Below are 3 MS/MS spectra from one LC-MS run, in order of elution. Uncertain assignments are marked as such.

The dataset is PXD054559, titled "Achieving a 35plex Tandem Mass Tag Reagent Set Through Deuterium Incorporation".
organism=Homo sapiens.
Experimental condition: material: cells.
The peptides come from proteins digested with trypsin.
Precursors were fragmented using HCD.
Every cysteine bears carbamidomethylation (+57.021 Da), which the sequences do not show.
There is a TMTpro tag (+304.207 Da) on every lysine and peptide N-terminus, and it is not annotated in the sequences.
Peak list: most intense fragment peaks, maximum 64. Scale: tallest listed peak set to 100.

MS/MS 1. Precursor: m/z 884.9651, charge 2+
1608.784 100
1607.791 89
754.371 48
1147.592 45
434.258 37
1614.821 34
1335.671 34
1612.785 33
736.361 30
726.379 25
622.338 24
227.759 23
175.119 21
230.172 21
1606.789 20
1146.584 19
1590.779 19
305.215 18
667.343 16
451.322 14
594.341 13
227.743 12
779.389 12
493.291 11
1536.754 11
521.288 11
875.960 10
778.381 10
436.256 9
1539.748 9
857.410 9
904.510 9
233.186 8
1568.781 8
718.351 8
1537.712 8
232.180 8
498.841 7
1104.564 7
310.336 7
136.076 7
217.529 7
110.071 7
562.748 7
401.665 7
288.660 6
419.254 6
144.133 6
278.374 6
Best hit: unidentified
Observed mass: 1767.916 Da

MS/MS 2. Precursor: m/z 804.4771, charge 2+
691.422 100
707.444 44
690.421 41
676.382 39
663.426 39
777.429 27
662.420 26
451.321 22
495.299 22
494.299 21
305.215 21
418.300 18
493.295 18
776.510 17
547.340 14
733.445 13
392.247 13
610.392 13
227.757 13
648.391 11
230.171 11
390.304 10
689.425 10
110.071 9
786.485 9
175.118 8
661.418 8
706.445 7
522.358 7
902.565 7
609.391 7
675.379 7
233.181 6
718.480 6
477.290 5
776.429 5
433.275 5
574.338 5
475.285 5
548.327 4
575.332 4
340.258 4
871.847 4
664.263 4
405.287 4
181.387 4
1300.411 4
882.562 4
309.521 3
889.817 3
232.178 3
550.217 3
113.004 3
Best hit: unassigned
Observed mass: 1606.940 Da

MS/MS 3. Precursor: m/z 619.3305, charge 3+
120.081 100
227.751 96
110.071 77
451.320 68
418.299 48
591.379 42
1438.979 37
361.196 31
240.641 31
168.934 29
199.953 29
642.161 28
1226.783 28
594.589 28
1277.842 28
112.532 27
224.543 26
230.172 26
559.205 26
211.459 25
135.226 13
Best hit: none found
Observed mass: 1854.970 Da